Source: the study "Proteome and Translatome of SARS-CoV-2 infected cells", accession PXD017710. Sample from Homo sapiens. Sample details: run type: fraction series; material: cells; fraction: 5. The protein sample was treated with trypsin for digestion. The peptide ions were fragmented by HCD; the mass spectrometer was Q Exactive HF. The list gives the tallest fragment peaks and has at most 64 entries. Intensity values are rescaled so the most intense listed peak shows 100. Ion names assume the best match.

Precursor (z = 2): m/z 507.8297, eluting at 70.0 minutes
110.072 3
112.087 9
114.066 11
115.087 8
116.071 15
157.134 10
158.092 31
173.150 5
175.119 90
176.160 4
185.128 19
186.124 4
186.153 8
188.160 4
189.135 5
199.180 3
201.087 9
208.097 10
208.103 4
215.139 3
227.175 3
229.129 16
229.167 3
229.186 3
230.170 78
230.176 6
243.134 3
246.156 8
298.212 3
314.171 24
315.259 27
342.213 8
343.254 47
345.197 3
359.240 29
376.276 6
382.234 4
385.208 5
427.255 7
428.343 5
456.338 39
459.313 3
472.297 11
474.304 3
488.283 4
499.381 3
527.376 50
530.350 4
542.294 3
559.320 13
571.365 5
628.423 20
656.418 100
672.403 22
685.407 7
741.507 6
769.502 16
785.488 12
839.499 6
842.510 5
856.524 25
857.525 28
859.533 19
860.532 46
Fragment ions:
imm(R-NH3)	112.087
internal-LA-CO	157.134
y1-NH3	158.092
y1	175.119
internal-LA	185.128
internal-AE	201.087
internal-EI-CO	215.139
y2-NH3	229.129
tag ion	230.170
internal-EI	243.134
y2	246.156
internal-LAE	314.171
a1	315.259
y3-NH3	342.213
b1	343.254
y3	359.240
internal-AEIA	385.208
internal-LAEI	427.255
a2	428.343
b2	456.338
y4	488.283
a3	499.381
b3	527.376
y5-NH3	542.294
y5	559.320
a4	628.423
b4	656.418
y6	672.403
a5	741.507
b5	769.502
Peptide: [+229.1629]-ILAEIAR (confidence 65%) or [+229.1629]-LIAELAR (confidence 30%)
The I/L forms fit the peaks equally well.